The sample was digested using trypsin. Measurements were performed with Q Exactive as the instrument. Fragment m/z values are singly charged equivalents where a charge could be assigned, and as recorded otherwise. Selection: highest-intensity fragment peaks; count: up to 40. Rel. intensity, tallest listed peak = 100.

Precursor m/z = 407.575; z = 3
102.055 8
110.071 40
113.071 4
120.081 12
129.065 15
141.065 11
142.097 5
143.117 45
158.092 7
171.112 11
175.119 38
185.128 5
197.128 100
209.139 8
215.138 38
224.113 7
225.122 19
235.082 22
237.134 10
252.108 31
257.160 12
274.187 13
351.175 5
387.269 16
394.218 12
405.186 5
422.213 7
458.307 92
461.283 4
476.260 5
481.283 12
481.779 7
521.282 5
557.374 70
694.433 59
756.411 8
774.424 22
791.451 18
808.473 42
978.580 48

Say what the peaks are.
175.119: y1
274.187: y2
387.269: y3
458.307: y4
557.374: y5
694.433: y6
808.473: y7
461.283: y8(2+)
978.580: y9
158.092: y1-NH3
257.160: y2-NH3
791.451: y7-NH3
481.283: y9-NH3(2+)
225.122: b2-H2O
102.055: a1
215.138: a2
143.117: int(LG-CO)
171.112: int(LG)
185.128: int(AI)
209.139: int(HV-CO)
224.113: int(NH-CO)
237.134: int(HV)
252.108: int(NH)
351.175: int(NHV)
422.213: int(GLNH)
110.071: H immonium

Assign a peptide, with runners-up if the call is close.
ELGLNHVAIVR
How sure: 99%
Could also be: n/a

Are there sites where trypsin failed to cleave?
The peptide contains none.

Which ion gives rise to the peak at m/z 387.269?
Ion y3 is the peak at m/z 387.269: the last 3 residues (IVR), charge 1+.

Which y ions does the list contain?
y1, y2, y3, y4, y5, y6, y7, y8 and y9.